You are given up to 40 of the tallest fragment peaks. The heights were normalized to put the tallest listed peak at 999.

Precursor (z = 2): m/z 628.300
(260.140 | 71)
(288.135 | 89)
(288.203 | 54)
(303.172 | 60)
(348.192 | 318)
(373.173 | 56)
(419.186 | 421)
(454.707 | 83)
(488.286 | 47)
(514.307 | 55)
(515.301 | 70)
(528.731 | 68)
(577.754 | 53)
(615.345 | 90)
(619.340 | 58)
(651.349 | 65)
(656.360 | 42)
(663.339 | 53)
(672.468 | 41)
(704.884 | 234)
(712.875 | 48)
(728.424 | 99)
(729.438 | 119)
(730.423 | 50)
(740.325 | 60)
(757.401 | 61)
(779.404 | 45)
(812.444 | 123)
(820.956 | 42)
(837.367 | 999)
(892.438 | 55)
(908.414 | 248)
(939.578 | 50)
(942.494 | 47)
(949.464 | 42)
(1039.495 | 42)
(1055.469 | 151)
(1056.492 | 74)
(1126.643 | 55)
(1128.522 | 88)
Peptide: SLFAPGC[Carbamidomethyl]FSNR
Posterior probability: 90%
Elemental formula: C55H82N16O16S; Calculated mass: 1254.5815 Da; Explained intensity: 50%; Backbone bonds with an ion: 4 of 10; Protein: Peroxisomal trans-2-enoyl-CoA reductase (MXAN_0078, Q1DG62); Location: 5-15; Species: Myxococcus xanthus; Precursor neutral mass: 1254.585 Da; Residues whose order the peaks leave open: S1-L2, G6-R11
Assignments: 740.325 is y6 | 837.367 is y7 | 419.186 is y7(2+) | 908.414 is y8 | 454.707 is y8(2+) | 1055.469 is y9 | 348.192 is b3

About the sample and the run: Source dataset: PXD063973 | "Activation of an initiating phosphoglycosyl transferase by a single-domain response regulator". Species sampled: Myxococcus xanthus DK 1622. Experimental condition: strain: DK1622 background; material: cells. Proteolysis was carried out with trypsin. Spectra were acquired by HCD fragmentation; the instrument was Orbitrap Exploris 480.